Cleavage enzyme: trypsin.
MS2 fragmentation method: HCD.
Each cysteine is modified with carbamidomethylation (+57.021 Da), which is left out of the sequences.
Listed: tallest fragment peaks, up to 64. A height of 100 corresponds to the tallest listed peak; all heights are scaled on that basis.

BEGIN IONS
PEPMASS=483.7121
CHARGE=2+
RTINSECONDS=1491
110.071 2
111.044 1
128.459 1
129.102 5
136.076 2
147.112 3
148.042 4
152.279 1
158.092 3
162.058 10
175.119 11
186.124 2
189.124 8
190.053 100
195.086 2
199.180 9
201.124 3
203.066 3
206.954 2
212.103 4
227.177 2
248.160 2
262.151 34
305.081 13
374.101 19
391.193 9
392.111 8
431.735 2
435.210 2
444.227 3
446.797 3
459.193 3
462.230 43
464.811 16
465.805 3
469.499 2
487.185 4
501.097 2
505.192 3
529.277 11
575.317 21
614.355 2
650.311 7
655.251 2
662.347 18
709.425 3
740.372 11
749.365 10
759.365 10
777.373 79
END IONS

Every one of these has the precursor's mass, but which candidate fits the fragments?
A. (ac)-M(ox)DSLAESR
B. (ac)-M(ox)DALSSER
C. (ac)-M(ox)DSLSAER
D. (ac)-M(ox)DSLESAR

Chosen: A ((ac)-M(ox)DSLAESR). b and y ions that find a matching peak: 11 for A, 6 for B, 9 for C and 9 for D.

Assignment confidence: confident
Interpreted peaks:
190.053  b1
777.373  y7
462.230  y4
262.151  y2
575.317  y5
374.101  b3-18
662.347  y6
305.081  b2
175.119  y1
162.058  a1
759.365  y7-18
391.193  y3
392.111  b3
487.185  b4-18
203.066  int DS
201.124  int SL
505.192  b4
158.092  y1-17